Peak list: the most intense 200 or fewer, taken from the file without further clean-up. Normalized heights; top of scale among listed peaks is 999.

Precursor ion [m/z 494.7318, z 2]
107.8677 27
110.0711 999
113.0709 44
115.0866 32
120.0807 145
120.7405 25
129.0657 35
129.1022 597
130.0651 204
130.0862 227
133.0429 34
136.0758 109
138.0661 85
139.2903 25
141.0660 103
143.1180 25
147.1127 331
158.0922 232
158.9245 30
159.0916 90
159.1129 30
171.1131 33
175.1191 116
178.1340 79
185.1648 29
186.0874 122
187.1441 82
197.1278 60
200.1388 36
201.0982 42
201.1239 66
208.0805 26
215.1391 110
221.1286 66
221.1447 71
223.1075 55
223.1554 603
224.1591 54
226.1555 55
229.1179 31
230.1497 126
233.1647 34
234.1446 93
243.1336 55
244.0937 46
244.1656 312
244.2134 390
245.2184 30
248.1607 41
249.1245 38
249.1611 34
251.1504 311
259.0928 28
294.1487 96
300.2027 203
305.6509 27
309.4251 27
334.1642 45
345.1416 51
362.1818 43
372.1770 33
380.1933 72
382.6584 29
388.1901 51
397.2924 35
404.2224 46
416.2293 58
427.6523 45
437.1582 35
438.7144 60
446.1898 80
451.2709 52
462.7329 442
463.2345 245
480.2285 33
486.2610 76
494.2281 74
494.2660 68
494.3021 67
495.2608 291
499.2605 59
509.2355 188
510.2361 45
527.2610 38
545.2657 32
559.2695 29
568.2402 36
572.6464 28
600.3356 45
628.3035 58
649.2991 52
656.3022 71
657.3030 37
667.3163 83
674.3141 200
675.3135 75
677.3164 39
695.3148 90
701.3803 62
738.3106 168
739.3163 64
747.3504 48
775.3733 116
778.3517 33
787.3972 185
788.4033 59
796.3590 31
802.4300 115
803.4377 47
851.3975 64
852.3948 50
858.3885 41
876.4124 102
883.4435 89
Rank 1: HIEEWM(+15.99)K (confident)
Chemical formula: C44H65N11O13S
Theoretical neutral mass: 987.4484 Da
Precursor mass error: +0.7 ppm
Explained intensity: 49%
Bond coverage: 6 of 6
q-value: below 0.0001
Source protein: Uncharacterized protein (EHI_030450, C4M457)
Organism: Entamoeba histolytica
Fragment assignments: 147.1127 (y1) | 294.1487 (y2) | 480.2285 (y3) | 738.3106 (y5) | 851.3975 (y6) | 251.1504 (b2) | 380.1933 (b3) | 509.2355 (b4) | 695.3148 (b5) | 129.1022 (y1-H2O) | 130.0862 (y1-NH3) | 230.1497 (y2-CH4SO) | 416.2293 (y3-CH4SO) | 674.3141 (y5-CH4SO) | 787.3972 (y6-CH4SO) | 362.1818 (b3-H2O) | 778.3517 (b6-CH4SO) | 223.1554 (a2) | 667.3163 (a5) | 462.7329 (precursor-CH4SO 2+) | 372.1770 (int. IEE) | 110.0711 (Imm-H) | 159.0916 (Imm-W) | 224.1591 (a2 M+1) | 463.2345 (precursor-CH4SO 2+ M+1) | 510.2361 (b4 M+1) | 675.3135 (y5-CH4SO M+1) | 739.3163 (y5 M+1) | 788.4033 (y6-CH4SO M+1) | 852.3948 (y6 M+1)

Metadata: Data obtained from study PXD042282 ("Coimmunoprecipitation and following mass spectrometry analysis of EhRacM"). The sample was taken from Entamoeba histolytica HM-1:IMSS. Experimental condition: strain: HM-1:IMSS; material: trophozoites; genotype: empty vector (pEhEx-HA mock); treatment: DSP crosslinking; medium: BIS medium; extract: anti-HA co-immunoprecipitation eluate. Digest: trypsin. Spectra from Orbitrap Fusion Lumos.